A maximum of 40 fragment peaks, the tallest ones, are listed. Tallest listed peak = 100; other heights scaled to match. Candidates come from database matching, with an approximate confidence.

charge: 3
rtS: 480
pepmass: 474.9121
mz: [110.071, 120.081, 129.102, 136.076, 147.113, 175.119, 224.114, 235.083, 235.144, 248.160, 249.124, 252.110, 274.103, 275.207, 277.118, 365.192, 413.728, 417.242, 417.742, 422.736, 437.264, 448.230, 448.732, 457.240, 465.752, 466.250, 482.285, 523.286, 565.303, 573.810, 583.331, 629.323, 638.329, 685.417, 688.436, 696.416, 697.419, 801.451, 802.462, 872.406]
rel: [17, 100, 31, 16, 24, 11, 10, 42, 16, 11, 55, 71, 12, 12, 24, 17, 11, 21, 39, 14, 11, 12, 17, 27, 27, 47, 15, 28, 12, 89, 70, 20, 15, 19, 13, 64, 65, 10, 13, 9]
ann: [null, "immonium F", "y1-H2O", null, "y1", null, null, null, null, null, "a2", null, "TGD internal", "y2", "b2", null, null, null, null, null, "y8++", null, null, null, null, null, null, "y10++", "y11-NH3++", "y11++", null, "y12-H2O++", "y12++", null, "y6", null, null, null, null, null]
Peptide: FETGDANGKVEKK
Confidence in the match: 99%
Mods: none; Elemental formula: C61H99N17O22; Calculated monoisotopic mass: 1421.7151 Da; Intensity explained: 39%; Backbone bonds with an ion: 7 of 12; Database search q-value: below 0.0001

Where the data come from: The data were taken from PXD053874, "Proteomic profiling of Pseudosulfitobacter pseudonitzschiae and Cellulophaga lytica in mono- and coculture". Species in the dataset: Cellulophaga lytica and Pseudosulfitobacter pseudonitzschiae. Experimental condition: material: cells from agar colonies; medium: RMAR agar (1.2% agar). The proteins had been digested by trypsin. Instrument used: Orbitrap Exploris 480. Fragmentation used: HCD.